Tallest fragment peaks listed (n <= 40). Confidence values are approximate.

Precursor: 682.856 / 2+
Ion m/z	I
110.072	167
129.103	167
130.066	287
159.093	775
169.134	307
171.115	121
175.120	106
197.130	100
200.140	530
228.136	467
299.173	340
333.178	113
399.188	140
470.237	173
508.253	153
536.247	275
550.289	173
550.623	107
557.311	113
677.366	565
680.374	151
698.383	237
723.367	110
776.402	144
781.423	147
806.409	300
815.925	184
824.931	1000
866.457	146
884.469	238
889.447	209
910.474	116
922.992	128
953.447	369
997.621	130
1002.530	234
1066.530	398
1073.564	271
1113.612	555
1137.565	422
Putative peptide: NLALM(+15.99)EPYLER
Match confidence: confident
Mods: oxidation on M5
Formula: C60H97N15O19S
Intensity explained: 39%
Source protein: 4Fe-4S ferredoxin, iron-sulphur binding, conserved site (DEACI_1303, A0A8S0X498)
Location: 289-299
Organism: Acididesulfobacillus acetoxydans
Precursor neutral mass: 1363.697 Da
Explained peaks: 175.120 (y1) | 200.140 (a2) | 228.136 (b2) | 299.173 (b3) | 677.366 (y5) | 806.409 (y6) | 889.447 (y7-CH4SO) | 953.447 (y7) | 1002.530 (y8-CH4SO) | 1066.530 (y8) | 1073.564 (y9-CH4SO) | 1137.565 (y9)
Probable co-eluting peptide: LGTQGLQWPVPTAEHPGTKFLHEGK, 4+, precursor 682.86. Ions: 171.115 (b2) | 333.178 (y3) | 470.237 (y4) | 698.383 (b7) | 884.469 (b8) | 1113.612 (y10)

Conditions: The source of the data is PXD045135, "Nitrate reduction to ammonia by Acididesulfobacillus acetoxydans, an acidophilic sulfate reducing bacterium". Taxon: Acididesulfobacillus acetoxydans. Recorded for this sample: strain: DSM 29876; material: cells; medium: anoxic basal medium with glycerol and yeast extract; time: mid-exponential phase; treatment: sulfate as electron acceptor (20 mM sulfate). The sample was digested using trypsin. Run on Orbitrap Exploris 480, fragmented with HCD.